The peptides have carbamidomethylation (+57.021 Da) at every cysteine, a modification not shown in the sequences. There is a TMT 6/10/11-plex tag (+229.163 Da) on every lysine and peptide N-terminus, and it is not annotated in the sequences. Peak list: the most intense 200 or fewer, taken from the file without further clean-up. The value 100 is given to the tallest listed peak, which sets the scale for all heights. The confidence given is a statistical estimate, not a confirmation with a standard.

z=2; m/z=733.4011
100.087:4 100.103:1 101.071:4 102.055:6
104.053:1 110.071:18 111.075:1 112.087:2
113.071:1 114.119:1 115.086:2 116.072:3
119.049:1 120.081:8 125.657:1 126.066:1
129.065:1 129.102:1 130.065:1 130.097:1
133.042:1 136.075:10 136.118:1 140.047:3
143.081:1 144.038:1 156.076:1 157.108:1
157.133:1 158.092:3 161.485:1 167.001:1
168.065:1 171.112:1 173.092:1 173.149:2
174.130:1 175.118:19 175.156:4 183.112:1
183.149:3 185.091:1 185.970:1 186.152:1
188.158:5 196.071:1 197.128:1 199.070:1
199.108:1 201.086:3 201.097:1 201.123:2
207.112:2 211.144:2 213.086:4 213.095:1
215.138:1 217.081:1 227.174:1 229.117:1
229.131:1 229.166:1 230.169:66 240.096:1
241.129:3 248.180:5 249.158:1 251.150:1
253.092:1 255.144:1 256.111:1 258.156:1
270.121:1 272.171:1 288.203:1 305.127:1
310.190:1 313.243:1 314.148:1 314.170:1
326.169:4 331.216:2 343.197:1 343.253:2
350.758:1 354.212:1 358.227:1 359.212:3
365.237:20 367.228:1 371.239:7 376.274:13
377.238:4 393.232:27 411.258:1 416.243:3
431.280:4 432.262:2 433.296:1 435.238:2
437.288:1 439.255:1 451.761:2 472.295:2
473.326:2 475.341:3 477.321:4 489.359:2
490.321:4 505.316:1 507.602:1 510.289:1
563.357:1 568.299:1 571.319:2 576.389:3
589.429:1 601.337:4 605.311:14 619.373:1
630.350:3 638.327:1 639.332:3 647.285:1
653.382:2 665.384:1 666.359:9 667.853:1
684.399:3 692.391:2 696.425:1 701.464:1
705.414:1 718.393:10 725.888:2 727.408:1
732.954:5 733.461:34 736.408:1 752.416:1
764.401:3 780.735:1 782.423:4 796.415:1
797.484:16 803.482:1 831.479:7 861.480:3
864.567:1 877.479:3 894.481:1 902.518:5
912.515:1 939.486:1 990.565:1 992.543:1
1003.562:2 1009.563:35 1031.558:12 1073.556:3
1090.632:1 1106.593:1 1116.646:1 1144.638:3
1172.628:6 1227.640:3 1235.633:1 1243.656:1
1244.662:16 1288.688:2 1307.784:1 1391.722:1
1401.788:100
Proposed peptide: YPDLLAELM(ox)R (0.99)
Mods: oxidation on M9
Elemental formula: C63[13C]4H109N14[15N]O19S
Calculated monoisotopic mass: 1464.7849 Da
Mass error: +1.8 ppm
Intensity explained: 42%
Protein's organism: Nematostella vectensis
Neutral mass: 1464.788 Da
Fragment ions: 175.12 = y1, 435.24 = y3, 861.48 = y7, 1073.56 = y9, 393.23 = b1, 605.31 = b3, 718.39 = b4, 831.48 = b5, 902.52 = b6, 1031.56 = b7, 1144.64 = b8, 157.11 = y1-H2O, 158.09 = y1-NH3, 258.16 = y2-CH4SO, 305.13 = y2-NH3, 371.24 = y3-CH4SO, 571.32 = y5-CH4SO, 684.40 = y6-CH4SO, 797.48 = y7-CH4SO, 912.52 = y8-CH4SO, 1009.56 = y9-CH4SO, 365.24 = a1, 803.48 = a5, 1003.56 = a7, 1116.65 = a8, 314.17 = internal-LAE, 326.17 = internal-PDL, 439.26 = internal-PDLL, 510.29 = internal-PDLLA, 639.33 = internal-PDLLAE, 102.06 = Imm-E, 104.05 = Imm-M, 112.09 = Imm-R-NH3, 136.08 = Imm-Y, 230.17 = whole tag

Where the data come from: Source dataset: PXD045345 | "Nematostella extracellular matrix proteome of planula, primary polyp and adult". Sample source (organism): Nematostella vectensis. Proteins were proteolysed with trypsin. The instrument used was Q Exactive.